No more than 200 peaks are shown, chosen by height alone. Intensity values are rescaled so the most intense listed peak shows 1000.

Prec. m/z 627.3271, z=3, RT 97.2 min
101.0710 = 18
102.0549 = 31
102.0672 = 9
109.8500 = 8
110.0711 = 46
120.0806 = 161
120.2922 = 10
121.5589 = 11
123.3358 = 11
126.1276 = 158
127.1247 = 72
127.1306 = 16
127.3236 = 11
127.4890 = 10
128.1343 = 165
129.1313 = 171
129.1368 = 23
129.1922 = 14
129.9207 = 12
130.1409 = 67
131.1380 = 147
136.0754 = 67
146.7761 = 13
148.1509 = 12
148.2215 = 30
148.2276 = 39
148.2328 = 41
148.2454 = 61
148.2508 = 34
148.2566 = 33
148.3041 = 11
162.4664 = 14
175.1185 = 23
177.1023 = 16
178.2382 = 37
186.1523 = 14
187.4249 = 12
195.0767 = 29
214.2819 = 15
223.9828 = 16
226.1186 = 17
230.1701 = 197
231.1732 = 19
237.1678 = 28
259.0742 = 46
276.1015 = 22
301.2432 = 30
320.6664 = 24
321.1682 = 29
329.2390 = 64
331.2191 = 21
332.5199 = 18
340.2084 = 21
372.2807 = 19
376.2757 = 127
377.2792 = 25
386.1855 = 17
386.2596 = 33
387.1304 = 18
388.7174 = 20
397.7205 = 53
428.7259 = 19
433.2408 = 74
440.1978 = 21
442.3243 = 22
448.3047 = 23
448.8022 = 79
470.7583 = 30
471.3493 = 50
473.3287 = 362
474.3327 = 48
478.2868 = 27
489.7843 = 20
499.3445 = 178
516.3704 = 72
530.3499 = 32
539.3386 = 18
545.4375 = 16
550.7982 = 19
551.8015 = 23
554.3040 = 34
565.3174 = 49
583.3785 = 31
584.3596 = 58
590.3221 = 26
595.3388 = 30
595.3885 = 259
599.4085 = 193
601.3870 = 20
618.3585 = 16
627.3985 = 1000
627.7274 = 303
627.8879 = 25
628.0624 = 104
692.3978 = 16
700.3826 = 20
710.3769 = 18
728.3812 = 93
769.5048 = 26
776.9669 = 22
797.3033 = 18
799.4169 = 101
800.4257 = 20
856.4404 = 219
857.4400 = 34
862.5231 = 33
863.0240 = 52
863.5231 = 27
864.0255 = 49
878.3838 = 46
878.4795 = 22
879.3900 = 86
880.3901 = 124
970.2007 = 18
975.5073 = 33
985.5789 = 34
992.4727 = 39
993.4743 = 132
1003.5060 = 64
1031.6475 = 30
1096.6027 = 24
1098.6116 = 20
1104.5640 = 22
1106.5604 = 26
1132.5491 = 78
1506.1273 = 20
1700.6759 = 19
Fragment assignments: y1 +K(+229.16) (376.2757); y2 +P (473.3287); y2^2 (237.1678); y3 +Q (601.3870); b1 +(+229.16)-T (331.2191); b2 +F (478.2868); b3 +S (565.3174); b4 +Y (728.3812); b5 +A (799.4169); b6 +G (856.4404); b7 +F (1003.5060); b8 +E (1132.5491); y3-H2O (583.3785); y3-NH3 (584.3596); b4-H2O (710.3769); a4 (700.3826); a7 (975.5073); immonium Q (101.0710); immonium E (102.0549); immonium F (120.0806); immonium Y (136.0754); cleaved tag (230.1701); reporter (126.1276); reporter (127.1247); reporter (127.1306); reporter (128.1343); reporter (129.1313); reporter (129.1368); reporter (130.1409); reporter (131.1380); cleaved tag M+1 (231.1732); y1 M+1 (377.2792); y2 M+1 (474.3327); b5 M+1 (800.4257); b6 M+1 (857.4400)
Suggested sequence: (+229.16)-TFSYAGFEM(+15.99)QPK(+229.16)
Chance of being right: 0.99
Modified residues: a TMT 6/10/11-plex tag on the N-terminus, oxidation on M9 and a TMT 6/10/11-plex tag on K12
Formula: C81[13C]8H132N16[15N]2O24S
Calculated monoisotopic mass: 1878.9592 Da
Precursor mass error: +0.2 ppm
Intensity explained: 38%
Bond coverage: 11 of 11
Taxon: Felis catus
Neutral mass: 1878.959 Da
Order not shown by the fragments: none

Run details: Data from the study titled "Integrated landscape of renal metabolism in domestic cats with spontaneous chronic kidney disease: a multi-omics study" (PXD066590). In terms of species, the sample is from Felis catus. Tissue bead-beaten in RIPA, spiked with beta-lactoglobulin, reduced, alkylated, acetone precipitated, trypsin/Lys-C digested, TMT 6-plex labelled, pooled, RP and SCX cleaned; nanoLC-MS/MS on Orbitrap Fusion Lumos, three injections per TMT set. Sample details: material: kidney medulla. The digestion used trypsin. Mass spectrometer: Orbitrap Fusion Lumos.